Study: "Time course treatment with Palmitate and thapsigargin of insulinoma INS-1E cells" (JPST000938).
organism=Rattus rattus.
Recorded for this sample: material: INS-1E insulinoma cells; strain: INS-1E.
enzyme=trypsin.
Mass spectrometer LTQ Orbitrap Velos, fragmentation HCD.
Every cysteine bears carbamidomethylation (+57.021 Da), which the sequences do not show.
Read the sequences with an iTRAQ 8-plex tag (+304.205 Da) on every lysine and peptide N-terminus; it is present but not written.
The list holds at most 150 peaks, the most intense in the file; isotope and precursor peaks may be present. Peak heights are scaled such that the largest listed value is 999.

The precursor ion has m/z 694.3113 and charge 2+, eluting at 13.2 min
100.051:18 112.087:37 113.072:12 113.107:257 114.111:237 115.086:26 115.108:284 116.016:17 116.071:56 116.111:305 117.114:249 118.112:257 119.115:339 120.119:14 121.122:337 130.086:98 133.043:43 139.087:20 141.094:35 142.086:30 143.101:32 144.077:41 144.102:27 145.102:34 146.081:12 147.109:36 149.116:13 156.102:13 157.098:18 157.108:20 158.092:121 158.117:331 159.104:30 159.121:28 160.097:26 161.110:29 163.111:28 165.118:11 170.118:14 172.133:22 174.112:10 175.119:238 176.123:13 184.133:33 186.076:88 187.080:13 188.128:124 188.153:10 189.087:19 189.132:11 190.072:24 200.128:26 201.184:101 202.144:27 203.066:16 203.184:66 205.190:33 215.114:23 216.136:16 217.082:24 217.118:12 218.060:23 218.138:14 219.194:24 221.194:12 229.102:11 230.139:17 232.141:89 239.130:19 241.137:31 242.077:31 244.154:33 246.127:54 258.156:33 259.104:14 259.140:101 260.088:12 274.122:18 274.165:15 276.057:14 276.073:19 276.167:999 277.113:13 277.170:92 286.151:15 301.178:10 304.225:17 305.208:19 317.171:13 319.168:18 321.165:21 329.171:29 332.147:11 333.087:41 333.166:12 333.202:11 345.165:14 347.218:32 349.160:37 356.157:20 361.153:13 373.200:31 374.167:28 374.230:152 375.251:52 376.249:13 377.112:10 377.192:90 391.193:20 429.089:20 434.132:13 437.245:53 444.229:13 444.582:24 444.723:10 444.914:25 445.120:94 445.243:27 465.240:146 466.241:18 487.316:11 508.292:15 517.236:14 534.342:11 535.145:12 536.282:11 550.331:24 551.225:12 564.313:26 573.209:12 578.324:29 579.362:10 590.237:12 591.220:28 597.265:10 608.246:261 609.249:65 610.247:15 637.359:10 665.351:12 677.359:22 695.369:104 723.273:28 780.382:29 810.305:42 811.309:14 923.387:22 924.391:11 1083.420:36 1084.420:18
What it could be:
1) CLSDGCDTR, 90%
PTMs: only the fixed ones; Cleavages seen: 8 of 8; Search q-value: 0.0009; Residues the ladder does not order: none
What each peak is: y2 276.167, tag reporter 119.115, tag reporter 121.122, tag reporter 116.111, tag reporter 115.108, y5 608.246, tag reporter 113.107, tag reporter 118.112, tag reporter 117.114, y1 175.119, tag reporter 114.111, b1 465.240, y1-NH3 158.092, y2-NH3 259.140, y2 iso1 277.170, y5 iso1 609.249, a1 437.245, immonium C(cam) 133.043, y7 810.305, int(DGC) 333.087, immonium R-NH3 112.087, y2-H2O 258.156, int(SDG-H2O) 242.077, b4 780.382, b2 578.324, y5-NH3 591.220, y6 723.273, y3-NH3 374.167, a2 550.331, int(DT) 217.082, int(GC) 218.060, y8 923.387, y1-H2O 157.108, y3 391.193, tag ion 305.208, int(DT-CO) 189.087, b1 iso1 466.241, int(SD) 203.066, y5 iso2 610.247, y7 iso1 811.309, tag reporter 120.119, int(GCDT) 434.132, y1 iso1 176.123, int(SDG) 260.088, y4 551.225, y5-H2O 590.237, y8 iso1 924.391, a3 637.359, int(CDT) 377.112